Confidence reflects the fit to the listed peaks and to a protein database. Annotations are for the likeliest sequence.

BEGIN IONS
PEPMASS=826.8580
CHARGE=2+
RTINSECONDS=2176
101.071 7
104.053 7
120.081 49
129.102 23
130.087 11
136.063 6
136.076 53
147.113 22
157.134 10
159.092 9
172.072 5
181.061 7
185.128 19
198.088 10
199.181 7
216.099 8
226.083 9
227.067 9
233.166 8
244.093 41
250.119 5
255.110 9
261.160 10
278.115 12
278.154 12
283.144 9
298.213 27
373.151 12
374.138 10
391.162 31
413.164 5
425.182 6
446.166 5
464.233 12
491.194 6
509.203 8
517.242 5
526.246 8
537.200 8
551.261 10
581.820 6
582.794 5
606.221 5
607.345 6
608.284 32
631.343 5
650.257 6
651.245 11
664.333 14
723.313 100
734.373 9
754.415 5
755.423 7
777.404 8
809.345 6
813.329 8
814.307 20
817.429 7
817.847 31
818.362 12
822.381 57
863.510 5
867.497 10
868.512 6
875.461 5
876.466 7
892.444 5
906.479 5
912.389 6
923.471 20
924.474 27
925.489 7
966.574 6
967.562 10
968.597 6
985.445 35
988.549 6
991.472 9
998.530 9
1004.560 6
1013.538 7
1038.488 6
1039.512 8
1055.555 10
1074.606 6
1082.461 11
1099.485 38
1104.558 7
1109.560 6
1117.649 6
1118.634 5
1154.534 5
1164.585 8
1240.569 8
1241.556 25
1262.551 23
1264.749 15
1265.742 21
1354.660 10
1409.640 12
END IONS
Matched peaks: 147.11 -> y(1) +K; 278.15 -> y(2) +M; 464.23 -> y(3) +W; 551.26 -> y(4) +S; 608.28 -> y(5) +G; 723.31 -> y(6) +N[Deamidated]; 822.38 -> y(7) +V; 985.45 -> y(8) +Y; 1099.49 -> y(9) +N; 1262.55 -> y(10) +Y; 244.09 -> b(2) +QD; 391.16 -> b(3) +F; 129.10 -> y(1)-H2O; 130.09 -> y(1)-NH3; 1082.46 -> y(9)-NH3; 226.08 -> b(2)-H2O; 227.07 -> b(2)-NH3; 373.15 -> b(3)-H2O; 374.14 -> b(3)-NH3; 537.20 -> b(4)-NH3; 650.26 -> b(5)-H2O; 651.25 -> b(5)-NH3; 814.31 -> b(6)-NH3; 912.39 -> b(7)-H2O; 101.07 -> a(1); 216.10 -> a(2); 817.85 -> precursor-H2O²⁺; 250.12 -> internal YN-CO; 278.12 -> internal YN; 425.18 -> internal FYN; 446.17 -> internal N[Deamidated]GSW; 104.05 -> immonium M; 120.08 -> immonium F; 136.08 -> immonium Y; 159.09 -> immonium W
Possible identities:
#1 QDFYNYVN[Deamidated]GSWMK | almost certain
Modified residues: deamidation on N8
Chemical formula: C76H101N17O23S
Calculated mass: 1651.6977 Da
Intensity explained: 56%
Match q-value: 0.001
Protein match: Endothelin-converting enzyme 1 (Celly_1578, F0RA58)
Residues: 58-70
Observed mass: 1651.701 Da
Order taken from the database: Q1-D2

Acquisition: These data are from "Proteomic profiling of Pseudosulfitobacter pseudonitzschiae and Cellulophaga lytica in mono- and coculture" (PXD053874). Organisms in this study: Cellulophaga lytica and Pseudosulfitobacter pseudonitzschiae. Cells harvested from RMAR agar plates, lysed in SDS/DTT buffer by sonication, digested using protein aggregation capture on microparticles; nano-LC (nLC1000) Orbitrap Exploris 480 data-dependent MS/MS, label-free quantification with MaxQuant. The sample: material: cells from agar colonies; medium: RMAR agar (1.2% agar). The digesting enzyme was trypsin. Instrument: Orbitrap Exploris 480, HCD.